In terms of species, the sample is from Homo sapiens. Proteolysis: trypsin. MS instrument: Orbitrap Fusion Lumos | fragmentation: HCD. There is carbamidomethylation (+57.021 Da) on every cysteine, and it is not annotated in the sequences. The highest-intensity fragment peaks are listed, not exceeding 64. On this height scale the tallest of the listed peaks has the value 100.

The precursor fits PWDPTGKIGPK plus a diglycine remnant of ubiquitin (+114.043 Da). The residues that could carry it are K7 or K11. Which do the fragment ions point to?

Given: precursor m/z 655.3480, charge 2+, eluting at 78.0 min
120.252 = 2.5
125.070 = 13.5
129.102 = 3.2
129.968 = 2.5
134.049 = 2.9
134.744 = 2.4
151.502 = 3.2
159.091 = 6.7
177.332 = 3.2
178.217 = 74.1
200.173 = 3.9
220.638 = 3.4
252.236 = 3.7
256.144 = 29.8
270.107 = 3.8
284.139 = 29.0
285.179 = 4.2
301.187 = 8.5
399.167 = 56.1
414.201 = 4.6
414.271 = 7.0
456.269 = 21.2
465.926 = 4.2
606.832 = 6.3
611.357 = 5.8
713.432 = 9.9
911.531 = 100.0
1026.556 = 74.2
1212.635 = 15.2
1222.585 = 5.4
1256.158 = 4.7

The modified residue is K7: PWDPTGK[GG]IGPK. Agreement with y3 at 301.187 and y4 at 414.271 is found for K7 but not for K11.

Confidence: high
Peak assignments: 129.10 [y1-H2O]; 159.09 [imm. W]; 256.14 [a2]; 284.14 [b2]; 301.19 [y3]; 399.17 [b3]; 414.27 [y4]; 456.27 [y8^2]; 713.43 [y6]; 911.53 [y8]; 1026.56 [y9]; 1212.64 [y10]